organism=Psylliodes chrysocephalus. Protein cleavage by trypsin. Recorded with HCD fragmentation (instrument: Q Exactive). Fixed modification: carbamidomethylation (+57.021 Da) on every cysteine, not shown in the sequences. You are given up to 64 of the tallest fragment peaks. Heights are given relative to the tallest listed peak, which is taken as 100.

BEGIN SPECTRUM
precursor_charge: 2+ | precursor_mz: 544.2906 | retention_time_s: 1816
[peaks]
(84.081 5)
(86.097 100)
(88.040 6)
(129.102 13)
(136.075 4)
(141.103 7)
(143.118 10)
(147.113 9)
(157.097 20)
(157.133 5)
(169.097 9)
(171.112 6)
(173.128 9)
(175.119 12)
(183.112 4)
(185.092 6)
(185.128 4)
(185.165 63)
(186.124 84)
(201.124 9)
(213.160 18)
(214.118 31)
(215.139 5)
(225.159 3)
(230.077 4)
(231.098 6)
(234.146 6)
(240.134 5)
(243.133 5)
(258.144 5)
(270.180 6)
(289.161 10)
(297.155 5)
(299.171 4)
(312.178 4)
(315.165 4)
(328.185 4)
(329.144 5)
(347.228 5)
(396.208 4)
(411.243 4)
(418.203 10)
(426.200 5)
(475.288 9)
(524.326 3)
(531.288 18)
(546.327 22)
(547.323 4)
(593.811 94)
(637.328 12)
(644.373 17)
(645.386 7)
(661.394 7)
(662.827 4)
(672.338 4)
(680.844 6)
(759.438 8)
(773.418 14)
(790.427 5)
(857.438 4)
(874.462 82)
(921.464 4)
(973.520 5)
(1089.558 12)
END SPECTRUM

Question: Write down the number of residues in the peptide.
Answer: 10 residues.

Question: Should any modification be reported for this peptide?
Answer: Nope.

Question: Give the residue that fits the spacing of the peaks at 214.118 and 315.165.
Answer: The interval measures 101.047 and matches threonine (T), residue mass 101.048.

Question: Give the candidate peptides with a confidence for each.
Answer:
1. NVTEIIEGGR: 0.99

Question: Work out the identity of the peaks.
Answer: immonium L/I 86.097; internal VT-CO 173.128; y1 175.119; internal VT-H2O 183.112; a2 186.124; internal VT 201.124; b2 214.118; internal EI-CO 215.139; internal TE 231.098; internal EI 243.133; y3 289.161; b3-H2O 297.155; b3 315.165; y4 418.203; b4-H2O 426.200; y5 531.288; y6 644.373; y7 773.418; y8-NH3 857.438; y8 874.462; y9 973.520

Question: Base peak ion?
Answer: The ion observed at m/z 86.097 is immonium L/I. It represents the immonium ion of leucine or isoleucine.

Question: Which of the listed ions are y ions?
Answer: y1, y3, y4, y5, y6, y7, y8 and y9.